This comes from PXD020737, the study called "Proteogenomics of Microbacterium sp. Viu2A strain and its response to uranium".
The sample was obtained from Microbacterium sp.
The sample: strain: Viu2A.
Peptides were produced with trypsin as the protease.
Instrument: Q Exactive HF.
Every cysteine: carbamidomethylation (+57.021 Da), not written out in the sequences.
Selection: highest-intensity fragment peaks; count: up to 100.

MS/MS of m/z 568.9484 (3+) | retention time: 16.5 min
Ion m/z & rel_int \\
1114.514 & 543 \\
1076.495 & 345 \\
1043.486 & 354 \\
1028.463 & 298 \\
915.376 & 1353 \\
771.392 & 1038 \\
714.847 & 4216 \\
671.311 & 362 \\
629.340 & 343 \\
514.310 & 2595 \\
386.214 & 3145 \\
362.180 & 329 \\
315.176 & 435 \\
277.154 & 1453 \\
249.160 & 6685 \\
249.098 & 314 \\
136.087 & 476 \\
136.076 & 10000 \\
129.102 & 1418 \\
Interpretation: YLASRPSGDEDKPGRG [strong, 90%]
PTMs: none
Calculated monoisotopic mass: 1703.8227 Da
Precursor mass error: +0.4 ppm
Explained intensity: 86%
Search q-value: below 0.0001
Order not shown by the fragments: A3-R5, P6-E10, P13-G16
Peak assignments:
imm(Y) 136.08
a2 249.16
y14²⁺ 714.85
y4 386.21
y5 514.31
b2 277.15
y15²⁺ 771.39
y11 1114.51
y6²⁺ 315.18
b10 1076.50
y6 629.34